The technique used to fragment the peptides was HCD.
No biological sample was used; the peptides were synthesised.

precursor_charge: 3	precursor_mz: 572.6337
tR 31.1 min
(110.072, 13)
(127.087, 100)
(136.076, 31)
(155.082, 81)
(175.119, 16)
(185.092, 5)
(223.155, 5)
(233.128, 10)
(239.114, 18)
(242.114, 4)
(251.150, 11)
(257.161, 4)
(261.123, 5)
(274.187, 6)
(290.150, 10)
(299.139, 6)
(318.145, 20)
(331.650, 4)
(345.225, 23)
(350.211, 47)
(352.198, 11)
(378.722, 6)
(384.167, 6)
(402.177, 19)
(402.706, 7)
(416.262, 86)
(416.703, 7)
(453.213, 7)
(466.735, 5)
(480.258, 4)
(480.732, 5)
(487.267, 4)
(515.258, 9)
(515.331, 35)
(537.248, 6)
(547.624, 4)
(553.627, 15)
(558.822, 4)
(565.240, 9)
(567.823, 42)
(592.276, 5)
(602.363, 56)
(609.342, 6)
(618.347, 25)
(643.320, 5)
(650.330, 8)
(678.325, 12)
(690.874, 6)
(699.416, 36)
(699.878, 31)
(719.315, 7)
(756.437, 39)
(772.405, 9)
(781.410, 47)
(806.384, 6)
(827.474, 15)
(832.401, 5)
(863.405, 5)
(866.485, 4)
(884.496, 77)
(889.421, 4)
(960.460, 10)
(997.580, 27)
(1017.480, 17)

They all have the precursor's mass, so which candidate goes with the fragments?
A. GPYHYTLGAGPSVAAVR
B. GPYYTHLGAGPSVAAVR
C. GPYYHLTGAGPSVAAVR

B
Count the b and y ions that match: 24 for A, 26 for B and 23 for C.

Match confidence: 0.99
Peaks accounted for: 110.072 is H immonium; 127.087 is a2; 136.076 is Y immonium; 155.082 is b2; 175.119 is y1; 185.092 is PS internal; 223.155 is HL-28 internal; 233.128 is PY-28 internal; 239.114 is TH internal; 242.114 is GPS internal; 251.150 is HL internal; 257.161 is y2-17; 261.123 is PY internal; 274.187 is y2; 290.150 is a3; 318.145 is b3; 345.225 is y3; 350.211 is y7^2; 352.198 is THL internal; 378.722 is y8^2; 384.167 is YTH-18 internal; 402.177 is YTH internal; 416.262 is y4; 416.703 is b7^2; 480.732 is b9^2; 515.258 is YTHL internal; 515.331 is y5; 553.627 is y16^3; 558.822 is y12-18^2; 565.240 is YYTH internal; 567.823 is y12^2; 592.276 is b12-18^2; 602.363 is y6; 609.342 is y13-18^2; 618.347 is y13^2; 690.874 is y14-18^2; 699.416 is y7; 699.878 is y14^2; 719.315 is b6; 756.437 is y8; 772.405 is y15-18^2; 781.410 is y15^2; 827.474 is y9; 832.401 is b7; 866.485 is y10-18; 884.496 is y10; 889.421 is b8; 960.460 is b9; 997.580 is y11; 1017.480 is b10